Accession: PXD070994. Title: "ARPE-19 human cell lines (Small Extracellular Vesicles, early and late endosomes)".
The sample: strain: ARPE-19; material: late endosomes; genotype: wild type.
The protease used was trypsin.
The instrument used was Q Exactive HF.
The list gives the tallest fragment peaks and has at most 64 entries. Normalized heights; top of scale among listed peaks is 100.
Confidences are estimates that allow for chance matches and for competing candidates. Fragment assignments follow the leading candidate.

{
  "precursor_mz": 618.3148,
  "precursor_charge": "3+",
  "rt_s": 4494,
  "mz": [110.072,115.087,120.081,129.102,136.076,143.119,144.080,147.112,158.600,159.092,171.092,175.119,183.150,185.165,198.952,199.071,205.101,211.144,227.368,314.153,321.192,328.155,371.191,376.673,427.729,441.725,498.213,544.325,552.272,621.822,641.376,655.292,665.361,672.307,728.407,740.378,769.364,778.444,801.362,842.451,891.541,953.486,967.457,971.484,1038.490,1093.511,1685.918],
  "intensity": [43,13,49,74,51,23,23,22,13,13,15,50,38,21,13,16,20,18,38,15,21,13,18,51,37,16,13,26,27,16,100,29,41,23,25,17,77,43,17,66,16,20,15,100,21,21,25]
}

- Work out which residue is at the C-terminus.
  R = arginine.

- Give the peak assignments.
  y9	971.484
y6	641.376
b6	769.364
y8	842.451
imm Y	136.076
b6-NH3(2+)	376.673
y1	175.119
imm H	110.072
int. PI-CO	183.150
b5-NH3	655.292
y5	544.325
y7	728.407
b5	672.307
y6(2+)	321.192
y9-H2O	953.486
int. PI	211.144
b7(2+)	441.725

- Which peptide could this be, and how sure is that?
  HKEYNPIENSPGNVVR, probability 0.99

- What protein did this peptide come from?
  Transmembrane glycoprotein NMB (GPNMB, Q14956), residues 522 to 537.